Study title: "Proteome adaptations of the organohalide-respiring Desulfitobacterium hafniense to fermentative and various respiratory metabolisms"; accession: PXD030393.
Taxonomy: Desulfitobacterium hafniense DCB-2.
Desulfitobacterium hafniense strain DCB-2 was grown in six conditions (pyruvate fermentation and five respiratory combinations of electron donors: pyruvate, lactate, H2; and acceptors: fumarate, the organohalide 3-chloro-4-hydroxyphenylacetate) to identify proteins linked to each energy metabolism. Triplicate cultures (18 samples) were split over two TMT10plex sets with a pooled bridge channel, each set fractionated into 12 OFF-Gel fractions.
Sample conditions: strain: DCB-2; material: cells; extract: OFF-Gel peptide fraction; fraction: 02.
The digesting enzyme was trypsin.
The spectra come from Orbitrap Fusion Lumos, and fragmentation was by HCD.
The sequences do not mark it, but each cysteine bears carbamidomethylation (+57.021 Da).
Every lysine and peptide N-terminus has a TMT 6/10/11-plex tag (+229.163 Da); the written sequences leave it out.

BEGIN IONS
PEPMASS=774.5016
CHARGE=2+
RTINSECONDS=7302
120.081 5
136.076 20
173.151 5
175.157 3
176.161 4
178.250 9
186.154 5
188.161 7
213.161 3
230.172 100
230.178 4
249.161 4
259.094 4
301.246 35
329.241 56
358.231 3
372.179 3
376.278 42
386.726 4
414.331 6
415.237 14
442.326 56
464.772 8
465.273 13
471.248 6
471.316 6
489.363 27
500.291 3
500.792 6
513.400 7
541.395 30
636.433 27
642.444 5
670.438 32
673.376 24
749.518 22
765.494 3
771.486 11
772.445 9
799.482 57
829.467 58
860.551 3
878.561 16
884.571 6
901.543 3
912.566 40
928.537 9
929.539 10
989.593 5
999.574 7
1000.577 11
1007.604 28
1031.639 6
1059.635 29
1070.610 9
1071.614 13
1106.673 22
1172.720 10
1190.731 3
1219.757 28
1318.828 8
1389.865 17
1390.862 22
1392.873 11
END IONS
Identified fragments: y1 (376.28) | y2 (489.36) | y3 (636.43) | y4 (749.52) | y5 (878.56) | y6 (1007.60) | y7 (1106.67) | y8 (1219.76) | b1 (329.24) | b2 (442.33) | b3 (541.40) | b4 (670.44) | b5 (799.48) | b6 (912.57) | b7 (1059.64) | b8 (1172.72) | y5-H2O (860.55) | y6-H2O (989.59) | a1 (301.25) | a2 (414.33) | a3 (513.40) | a4 (642.44) | a5 (771.49) | a6 (884.57) | a7 (1031.64) | parent-H2O(2+) (765.49) | LV internal (213.16) | EE internal (259.09) | EEL internal (372.18) | LVEE internal (471.25) | imm. F (120.08) | whole tag (230.17)
Likeliest peptide: VLVEELFLK
Estimated probability: 99%
Also possible: nothing close
Modified residues: only the fixed ones
Molecular formula: C69[13C]8H128N12[15N]2O18
Calculated monoisotopic mass: 1546.9740 Da
Explained intensity: 69%
Cleavages seen: 8 of 8
Source protein: DEAD/DEAH box helicase domain protein (Dhaf_3073, B8G035)
Species: Desulfitobacterium hafniense
Order not fixed by the main ion series: none